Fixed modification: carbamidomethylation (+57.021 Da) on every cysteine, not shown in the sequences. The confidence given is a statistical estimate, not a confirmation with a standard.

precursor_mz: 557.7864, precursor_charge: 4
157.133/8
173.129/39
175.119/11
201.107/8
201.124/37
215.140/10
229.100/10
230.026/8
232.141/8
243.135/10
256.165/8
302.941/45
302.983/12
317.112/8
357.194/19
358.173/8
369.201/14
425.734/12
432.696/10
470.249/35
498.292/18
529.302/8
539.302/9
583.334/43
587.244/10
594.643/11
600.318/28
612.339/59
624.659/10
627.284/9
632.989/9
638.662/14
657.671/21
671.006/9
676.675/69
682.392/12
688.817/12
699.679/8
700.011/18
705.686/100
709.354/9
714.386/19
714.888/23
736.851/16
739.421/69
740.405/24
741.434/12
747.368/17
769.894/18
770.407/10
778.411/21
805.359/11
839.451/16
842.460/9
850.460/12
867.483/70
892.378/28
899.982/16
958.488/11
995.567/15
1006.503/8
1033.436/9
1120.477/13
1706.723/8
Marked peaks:
mz,ion
175.119,y1 +R
232.141,y2 +G
369.201,y3 +H
470.249,y4 +T
583.334,y5 +L
739.421,y7 +GV
867.483,y8 +Q
995.567,y9 +K
498.292,y9^2+
612.339,y11^2+ +PM
714.386,y13^2+ +GF
778.411,y14^2+ +Q
842.460,y15^2+ +K
899.982,y16^2+ +D
600.318,y16^3+
638.662,y17^3+ +N(deam)
657.671,y18^3+ +G
676.675,y19^3+ +G
705.686,y20^3+ +S
201.124,b2 +IS
850.460,y8-17
425.734,y8-17^2+
769.894,y14-17^2+
736.851,b14-17^2+
173.129,a2
201.107,internal PM-28
215.140,internal LT
229.100,internal PM
317.112,internal SGGN(deam)
357.194,internal PMK
714.888,y13^2+ 13C
Sequence: ISGGN(deam)DKQGFPMKQGVLTHGR
Conf.: 90%
Calculated mass: 2227.1168 Da | Share of listed intensity explained: 68% | Bonds covered: 17 of 20 | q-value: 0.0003 | Stretches of unproven order: G9-F10, P11-M12, G15-V16

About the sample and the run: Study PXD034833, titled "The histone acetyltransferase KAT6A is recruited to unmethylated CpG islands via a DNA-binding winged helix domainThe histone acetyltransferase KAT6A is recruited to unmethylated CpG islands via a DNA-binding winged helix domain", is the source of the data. The material is from Homo sapiens. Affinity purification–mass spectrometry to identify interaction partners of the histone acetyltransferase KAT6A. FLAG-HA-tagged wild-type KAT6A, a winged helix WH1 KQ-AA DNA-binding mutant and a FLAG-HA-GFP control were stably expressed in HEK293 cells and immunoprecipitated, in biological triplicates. Experimental condition: strain: HEK293; material: cells; extract: FLAG immunoprecipitation. Proteolytic enzyme: trypsin. Which instrument and fragmentation? Q Exactive HF and HCD.